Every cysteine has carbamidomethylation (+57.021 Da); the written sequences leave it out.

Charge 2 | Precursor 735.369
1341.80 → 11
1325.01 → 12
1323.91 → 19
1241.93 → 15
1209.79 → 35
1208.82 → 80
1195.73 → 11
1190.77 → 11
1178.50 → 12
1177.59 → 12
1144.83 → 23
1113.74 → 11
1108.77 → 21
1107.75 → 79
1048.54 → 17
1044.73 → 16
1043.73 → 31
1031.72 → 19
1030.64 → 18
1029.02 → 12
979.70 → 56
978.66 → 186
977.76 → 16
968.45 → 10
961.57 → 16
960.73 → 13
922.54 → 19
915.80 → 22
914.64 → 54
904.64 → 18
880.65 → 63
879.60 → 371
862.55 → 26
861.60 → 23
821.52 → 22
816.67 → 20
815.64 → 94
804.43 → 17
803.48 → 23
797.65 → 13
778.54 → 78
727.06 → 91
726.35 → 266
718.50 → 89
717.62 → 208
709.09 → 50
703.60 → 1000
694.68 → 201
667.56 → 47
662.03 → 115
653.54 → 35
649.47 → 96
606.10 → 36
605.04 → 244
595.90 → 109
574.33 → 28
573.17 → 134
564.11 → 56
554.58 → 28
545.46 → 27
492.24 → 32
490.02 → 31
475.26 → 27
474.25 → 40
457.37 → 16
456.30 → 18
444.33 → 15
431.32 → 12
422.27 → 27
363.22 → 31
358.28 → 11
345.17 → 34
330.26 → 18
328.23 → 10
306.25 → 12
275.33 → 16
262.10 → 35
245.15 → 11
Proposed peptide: FNTEVTENLM(ox)KK (99%)
Calculated mass: 1468.7232 Da
Intensity explained: 44%
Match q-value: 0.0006
From protein: Large ribosomal subunit protein uL5 (rplE, A6QJ80)
Species: Staphylococcus aureus
Measured neutral mass: 1468.723 Da
Order not fixed by the main ion series: N8-L9
Explained peaks: 275.33 -> y2; 422.27 -> y3; 649.47 -> y5; 778.54 -> y6; 879.60 -> y7; 978.66 -> y8; 490.02 -> y8²⁺; 1107.75 -> y9; 554.58 -> y9²⁺; 1208.82 -> y10; 605.04 -> y10²⁺; 662.03 -> y11²⁺; 262.10 -> b2; 363.22 -> b3; 492.24 -> b4; 821.52 -> b7; 861.60 -> y7-H2O; 862.55 -> y7-NH3; 595.90 -> y10-H2O²⁺; 345.17 -> b3-H2O; 474.25 -> b4-H2O; 803.48 -> b7-H2O; 726.35 -> prec-H2O²⁺; 880.65 -> y7+i; 979.70 -> y8+i; 1108.77 -> y9+i; 1209.79 -> y10+i

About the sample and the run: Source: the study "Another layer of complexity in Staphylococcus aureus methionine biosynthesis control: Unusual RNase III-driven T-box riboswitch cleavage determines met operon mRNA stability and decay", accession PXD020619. Organism: Staphylococcus aureus subsp. aureus str. Newman. Sample conditions: strain: Newman; material: cells; medium: chemically defined medium without methionine; treatment: methionine addition after methionine deprivation; dose: 10 mM methionine. Digestion of the proteins employed trypsin. Fragment masses are of low resolution, good to about 0.5 m/z.